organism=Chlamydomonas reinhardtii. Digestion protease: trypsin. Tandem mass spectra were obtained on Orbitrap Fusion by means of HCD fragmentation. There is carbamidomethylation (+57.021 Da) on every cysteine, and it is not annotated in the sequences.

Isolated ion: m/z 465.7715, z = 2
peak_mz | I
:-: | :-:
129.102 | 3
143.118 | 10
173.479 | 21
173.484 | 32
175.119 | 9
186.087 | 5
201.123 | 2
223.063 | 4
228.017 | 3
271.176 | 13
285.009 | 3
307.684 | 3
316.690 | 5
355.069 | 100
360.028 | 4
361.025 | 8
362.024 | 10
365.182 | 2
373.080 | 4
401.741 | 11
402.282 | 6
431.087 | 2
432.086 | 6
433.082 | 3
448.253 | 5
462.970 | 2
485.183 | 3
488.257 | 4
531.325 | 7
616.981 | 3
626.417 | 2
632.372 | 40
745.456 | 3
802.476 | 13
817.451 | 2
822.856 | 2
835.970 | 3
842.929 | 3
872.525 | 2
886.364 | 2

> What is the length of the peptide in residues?
Its length is 9 residues.

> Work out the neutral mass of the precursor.
929.528 Da, which is the difference m/z − 1.00728 multiplied by 2.

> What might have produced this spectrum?
GAGITEVKR
Posterior probability: 0.99

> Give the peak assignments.
175.119 is y1 | 186.087 is b3 | 307.684 is y5-H2O^2 | 316.690 is y5^2 | 401.741 is y7^2 | 402.282 is y3 | 531.325 is y4 | 632.372 is y5 | 745.456 is y6 | 802.476 is y7

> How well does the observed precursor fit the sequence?
By calculation the m/z is 465.7720, which means an error of -1.1 ppm.